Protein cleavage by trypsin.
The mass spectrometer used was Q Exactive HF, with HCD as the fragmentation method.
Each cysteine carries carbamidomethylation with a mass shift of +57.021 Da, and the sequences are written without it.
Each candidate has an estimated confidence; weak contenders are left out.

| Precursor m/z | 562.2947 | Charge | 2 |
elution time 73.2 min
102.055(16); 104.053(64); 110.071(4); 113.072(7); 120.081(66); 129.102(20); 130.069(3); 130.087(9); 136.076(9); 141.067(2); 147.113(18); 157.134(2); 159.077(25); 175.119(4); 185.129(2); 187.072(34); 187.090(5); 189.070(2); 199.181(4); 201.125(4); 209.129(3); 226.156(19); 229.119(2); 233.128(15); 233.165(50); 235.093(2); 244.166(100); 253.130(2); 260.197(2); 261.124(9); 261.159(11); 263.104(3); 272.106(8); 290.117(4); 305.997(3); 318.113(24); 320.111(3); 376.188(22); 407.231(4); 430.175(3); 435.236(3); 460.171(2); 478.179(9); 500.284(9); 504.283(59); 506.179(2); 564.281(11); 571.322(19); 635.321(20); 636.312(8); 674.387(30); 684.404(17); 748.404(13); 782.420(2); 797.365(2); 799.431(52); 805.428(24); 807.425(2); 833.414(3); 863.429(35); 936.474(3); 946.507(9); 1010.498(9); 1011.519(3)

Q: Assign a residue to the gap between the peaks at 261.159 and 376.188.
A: Spacing 115.029 -> aspartate (D), residue mass 115.027.

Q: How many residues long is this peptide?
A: It contains 9 residues.

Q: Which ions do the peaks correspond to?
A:
| m/z | ion |
|---|---|
| 175.12 | y1+ +R |
| 435.24 | y3+ +M[Oxidation]I |
| 564.28 | y4+ +E |
| 635.32 | y5+ +A |
| 748.40 | y6+ +L |
| 863.43 | y7+ +D |
| 1010.50 | y8+ +F |
| 261.16 | b2+ +LF |
| 376.19 | b3+ +D |
| 500.28 | y4-CH4SO+ |
| 571.32 | y5-CH4SO+ |
| 684.40 | y6-CH4SO+ |
| 799.43 | y7-CH4SO+ |
| 946.51 | y8-CH4SO+ |
| 233.17 | a2+ |
| 102.06 | imm(E) |
| 104.05 | imm(M) |
| 120.08 | imm(F) |

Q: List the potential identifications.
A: LFDLAEM[Oxidation]IR
How sure: high

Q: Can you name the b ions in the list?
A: b2 and b3.

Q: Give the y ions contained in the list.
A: y1, y3, y4, y5, y6, y7 and y8.

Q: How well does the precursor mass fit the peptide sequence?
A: Calc. m/z 562.2944, error +0.5 ppm.

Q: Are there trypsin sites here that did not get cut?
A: No, none.